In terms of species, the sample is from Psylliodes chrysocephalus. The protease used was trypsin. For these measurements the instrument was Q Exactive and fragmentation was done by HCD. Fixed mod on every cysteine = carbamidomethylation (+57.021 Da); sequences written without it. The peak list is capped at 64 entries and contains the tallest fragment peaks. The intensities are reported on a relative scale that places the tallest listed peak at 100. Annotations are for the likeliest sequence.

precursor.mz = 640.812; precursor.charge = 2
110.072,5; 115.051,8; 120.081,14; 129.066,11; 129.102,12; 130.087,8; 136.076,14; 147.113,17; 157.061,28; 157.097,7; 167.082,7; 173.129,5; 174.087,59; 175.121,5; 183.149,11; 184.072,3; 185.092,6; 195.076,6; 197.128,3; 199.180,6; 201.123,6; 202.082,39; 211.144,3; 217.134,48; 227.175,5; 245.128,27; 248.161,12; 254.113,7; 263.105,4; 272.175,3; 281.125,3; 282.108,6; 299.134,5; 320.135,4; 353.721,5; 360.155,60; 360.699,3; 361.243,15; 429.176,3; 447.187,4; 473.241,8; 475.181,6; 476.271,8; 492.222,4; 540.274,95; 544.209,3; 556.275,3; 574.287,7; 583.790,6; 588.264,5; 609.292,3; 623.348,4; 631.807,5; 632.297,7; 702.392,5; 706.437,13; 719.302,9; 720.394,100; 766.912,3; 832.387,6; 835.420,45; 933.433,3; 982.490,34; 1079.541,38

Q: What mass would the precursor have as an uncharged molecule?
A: The m/z less the proton mass (1.00728), all multiplied by 2, is 1279.609 Da.

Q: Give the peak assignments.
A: 120.081 imm(F), 129.102 y1-H2O+, 130.087 y1-NH3+, 147.113 y1+, 157.097 SP-CO internal, 167.082 SP-H2O internal, 174.087 a2+, 184.072 b2-H2O+, 185.092 SP internal, 202.082 b2+, 217.134 PF-CO internal, 245.128 PF internal, 248.161 y2+, 263.105 FD internal, 281.125 b3-H2O+, 282.108 b3-NH3+, 299.134 b3+, 360.155 PFD internal, 360.699 y6++, 361.243 y3+, 429.176 b4-NH3+, 447.187 SPFD internal, 473.241 PFDL internal, 475.181 DPFD internal, 476.271 y4+, 540.274 y9++, 544.209 b5-NH3+, 574.287 PFDLT internal, 583.790 y10++, 631.807 parent-H2O++, 632.297 parent-NH3++, 719.302 PFDPFD internal, 720.394 y6+, 835.420 y7+, 982.490 y8+, 1079.541 y9+

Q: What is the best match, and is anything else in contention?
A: NSPFDPFDLTK, probability 99%

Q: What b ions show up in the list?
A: b2 and b3.